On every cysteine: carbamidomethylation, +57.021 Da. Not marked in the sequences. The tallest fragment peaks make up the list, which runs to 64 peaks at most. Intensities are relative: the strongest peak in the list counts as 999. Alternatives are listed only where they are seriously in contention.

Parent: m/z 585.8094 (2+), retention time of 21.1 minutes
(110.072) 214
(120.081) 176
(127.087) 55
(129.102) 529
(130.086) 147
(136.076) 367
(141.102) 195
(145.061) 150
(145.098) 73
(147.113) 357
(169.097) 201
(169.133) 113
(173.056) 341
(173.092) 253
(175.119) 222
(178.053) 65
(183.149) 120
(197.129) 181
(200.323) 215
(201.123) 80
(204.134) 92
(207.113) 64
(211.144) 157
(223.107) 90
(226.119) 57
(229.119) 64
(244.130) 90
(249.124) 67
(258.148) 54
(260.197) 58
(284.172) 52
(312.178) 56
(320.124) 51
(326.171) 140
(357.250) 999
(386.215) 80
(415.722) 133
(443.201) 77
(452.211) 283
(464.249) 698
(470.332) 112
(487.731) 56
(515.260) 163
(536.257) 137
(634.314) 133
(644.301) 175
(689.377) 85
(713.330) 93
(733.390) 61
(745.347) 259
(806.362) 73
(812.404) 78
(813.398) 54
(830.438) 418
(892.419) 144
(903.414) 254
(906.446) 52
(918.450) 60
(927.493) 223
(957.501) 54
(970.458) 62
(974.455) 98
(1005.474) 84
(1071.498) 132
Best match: TAAPPVTQTER - very strong
Chemical formula: C49H83N15O18
Error: +0.2 ppm
Bonds covered: 6 of 10
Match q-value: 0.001
Protein match: PROP1-like PPR domain-containing protein (GEV33_011739, A0A8J6HAF0)
Taxon: Tenebrio molitor
Peak identities: {"y1": 175.12, "y5": 634.31, "y6": 733.39, "y7": 830.44, "y7^2": 415.72, "y8": 927.49, "y8^2": 464.25, "b2": 173.09, "b3": 244.13, "y4-H2O": 515.26, "b3-H2O": 226.12, "a2": 145.10}

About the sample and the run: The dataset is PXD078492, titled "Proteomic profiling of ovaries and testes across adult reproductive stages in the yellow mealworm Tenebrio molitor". The biological material was derived from Tenebrio molitor. Conditions of this sample: material: ovary; time: 1 days post-eclosion. For digestion, trypsin was used. Precursors were fragmented using HCD; instrument: Q Exactive HF.